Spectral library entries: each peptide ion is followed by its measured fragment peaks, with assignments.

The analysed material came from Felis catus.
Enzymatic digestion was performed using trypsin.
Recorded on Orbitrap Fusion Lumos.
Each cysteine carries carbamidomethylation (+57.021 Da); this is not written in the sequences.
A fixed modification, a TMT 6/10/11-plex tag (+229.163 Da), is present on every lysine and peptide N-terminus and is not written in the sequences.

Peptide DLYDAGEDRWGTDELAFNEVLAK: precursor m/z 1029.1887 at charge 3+
1) m=110.071 h=15
2) m=120.080 h=15 = imm F
3) m=136.075 h=16 = imm Y
4) m=138.054 h=13
5) m=159.091 h=15 = imm W
6) m=178.238 h=54
7) m=230.169 h=100 = tag ion
8) m=244.092 h=16 = int. DAG
9) m=245.596 h=13
10) m=248.180 h=11
11) m=254.008 h=12
12) m=275.278 h=14
13) m=286.950 h=11
14) m=319.420 h=12
15) m=343.254 h=21
16) m=345.196 h=71 = b(1)
17) m=376.274 h=66 = y(1)
18) m=447.312 h=68 = y(2)
19) m=458.279 h=27 = b(2)
20) m=471.285 h=12
21) m=473.328 h=29
22) m=560.396 h=61 = y(3)
23) m=567.795 h=13
24) m=616.284 h=14
25) m=629.384 h=12
26) m=659.460 h=21 = y(4)
27) m=700.854 h=13
28) m=736.369 h=95 = b(4)
29) m=763.416 h=19
30) m=776.912 h=14
31) m=788.507 h=19 = y(5)
32) m=807.408 h=14 = b(5)
33) m=862.389 h=46 = b(13)^2
34) m=862.893 h=69 = b(13)^2 13C
35) m=892.462 h=13
36) m=908.814 h=14
37) m=909.893 h=17
38) m=914.138 h=12
39) m=927.413 h=31
40) m=969.455 h=16
41) m=983.451 h=17 = b(15)^2
42) m=989.528 h=31 = y(15)^2
43) m=993.468 h=17 = b(7)
44) m=1017.493 h=15
45) m=1018.967 h=18 = b(16)^2
46) m=1019.474 h=37 = b(16)^2 13C
47) m=1023.846 h=21
48) m=1047.544 h=41
49) m=1092.494 h=14 = b(17)^2
50) m=1093.000 h=33 = b(17)^2 13C
51) m=1109.506 h=15
52) m=1116.692 h=16
53) m=1121.651 h=16
54) m=1149.530 h=25 = b(18)^2
55) m=1175.595 h=16 = y(19)^2
56) m=1176.096 h=70
57) m=1200.549 h=28
58) m=1214.548 h=57
59) m=1306.135 h=14 = y(21)-NH3^2
60) m=1315.127 h=14
61) m=1363.790 h=20
62) m=1371.688 h=15
63) m=1465.212 h=14
64) m=1466.216 h=36
Match confidence: 0.99

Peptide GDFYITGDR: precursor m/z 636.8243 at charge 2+
1) m=110.071 h=17
2) m=118.996 h=9
3) m=120.080 h=14 = imm F
4) m=136.075 h=18 = imm Y
5) m=136.132 h=8
6) m=142.974 h=8
7) m=158.092 h=12 = y(1)-NH3
8) m=175.118 h=77 = y(1)
9) m=187.143 h=27
10) m=201.050 h=11
11) m=215.137 h=9
12) m=230.169 h=100 = tag ion
13) m=244.091 h=13
14) m=272.168 h=12
15) m=330.139 h=13 = y(3)-NH3
16) m=342.316 h=11
17) m=343.159 h=18
18) m=345.195 h=15
19) m=376.274 h=41
20) m=386.145 h=11
21) m=402.217 h=42 = b(2)
22) m=431.186 h=12 = y(4)-NH3
23) m=473.325 h=60
24) m=504.294 h=10
25) m=549.282 h=28 = b(3)
26) m=578.617 h=13
27) m=608.305 h=13
28) m=616.377 h=17
29) m=627.819 h=19 = p-H2O^2
30) m=684.349 h=12 = a(4)
31) m=702.393 h=11
32) m=712.344 h=57 = b(4)
33) m=715.439 h=29
34) m=825.427 h=44 = b(5)
35) m=871.421 h=34 = y(7)
36) m=897.397 h=11
37) m=926.475 h=15 = b(6)
38) m=1038.747 h=11
39) m=1043.480 h=21
40) m=1058.595 h=27
41) m=1097.492 h=12
42) m=1098.516 h=41 = b(8)
43) m=1114.514 h=53
44) m=1115.515 h=69
45) m=1118.524 h=45
46) m=1196.469 h=13
Match confidence: 0.98

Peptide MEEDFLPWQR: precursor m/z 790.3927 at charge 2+
1) m=110.071 h=5
2) m=112.087 h=3 = imm R-NH3
3) m=116.070 h=3
4) m=120.080 h=9 = imm F
5) m=158.092 h=4 = y(1)-NH3
6) m=175.118 h=39 = y(1)
7) m=178.238 h=7
8) m=183.148 h=3
9) m=188.159 h=5
10) m=226.117 h=3
11) m=230.169 h=45 = tag ion
12) m=256.144 h=6 = int. PW-CO
13) m=268.139 h=4
14) m=284.138 h=18 = int. PW
15) m=286.150 h=15 = y(2)-NH3
16) m=303.176 h=4 = y(2)
17) m=315.144 h=3 = int. WQ
18) m=333.215 h=10 = a(1)
19) m=358.228 h=6
20) m=361.210 h=17 = b(1)
21) m=376.275 h=9
22) m=412.197 h=11 = int. PWQ
23) m=448.276 h=7
24) m=455.203 h=4
25) m=462.259 h=4 = a(2)
26) m=472.229 h=5 = y(3)-NH3
27) m=473.283 h=15
28) m=473.327 h=4
29) m=489.357 h=3
30) m=490.252 h=17 = b(2)
31) m=526.274 h=3
32) m=552.256 h=6
33) m=560.358 h=4
34) m=569.281 h=36 = y(4)-NH3
35) m=586.308 h=34 = y(4)
36) m=591.300 h=4 = a(3)
37) m=619.294 h=11 = b(3)
38) m=660.301 h=3
39) m=662.336 h=5
40) m=699.393 h=9 = y(5)
41) m=734.320 h=100 = b(4)
42) m=781.385 h=11 = p-H2O^2
43) m=826.494 h=4
44) m=846.459 h=77 = y(6)
45) m=853.394 h=10 = a(5)
46) m=880.475 h=4
47) m=881.388 h=75 = b(5)
48) m=961.485 h=18 = y(7)
49) m=966.476 h=16 = a(6)
50) m=994.470 h=83 = b(6)
51) m=1031.536 h=3
52) m=1090.527 h=16 = y(8)
53) m=1108.575 h=4
54) m=1219.570 h=17 = y(9)
55) m=1223.635 h=4
56) m=1249.608 h=4 = a(8)
57) m=1277.601 h=4 = b(8)
58) m=1350.606 h=14
59) m=1404.623 h=6
60) m=1405.633 h=11
61) m=1407.625 h=6
62) m=1421.644 h=15
63) m=1422.647 h=44
64) m=1425.655 h=24
Match confidence: 0.99